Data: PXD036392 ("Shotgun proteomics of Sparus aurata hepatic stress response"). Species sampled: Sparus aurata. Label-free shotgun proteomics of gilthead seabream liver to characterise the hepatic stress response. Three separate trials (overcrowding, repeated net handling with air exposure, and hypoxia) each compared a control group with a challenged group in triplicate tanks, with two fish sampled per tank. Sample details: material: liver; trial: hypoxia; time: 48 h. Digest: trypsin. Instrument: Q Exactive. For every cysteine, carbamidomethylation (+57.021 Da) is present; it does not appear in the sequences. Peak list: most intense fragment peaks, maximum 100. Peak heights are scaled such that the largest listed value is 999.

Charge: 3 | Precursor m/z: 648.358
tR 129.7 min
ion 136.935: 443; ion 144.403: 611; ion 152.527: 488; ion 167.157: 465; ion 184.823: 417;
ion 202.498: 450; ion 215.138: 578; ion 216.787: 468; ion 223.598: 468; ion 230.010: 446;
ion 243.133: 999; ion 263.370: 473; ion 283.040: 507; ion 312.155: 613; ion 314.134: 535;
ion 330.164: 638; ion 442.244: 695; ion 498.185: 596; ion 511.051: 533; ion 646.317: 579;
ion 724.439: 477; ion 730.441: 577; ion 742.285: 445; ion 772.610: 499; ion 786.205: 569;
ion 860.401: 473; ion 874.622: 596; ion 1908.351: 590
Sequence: LESIPGFNINQSAAQILK
Probability: 60%
Measured neutral mass: 1942.052 Da
Assigned peaks: 215.138 = a(2); 243.133 = b(2); 312.155 = b(3)-H2O; 330.164 = b(3); 730.441 = y(7)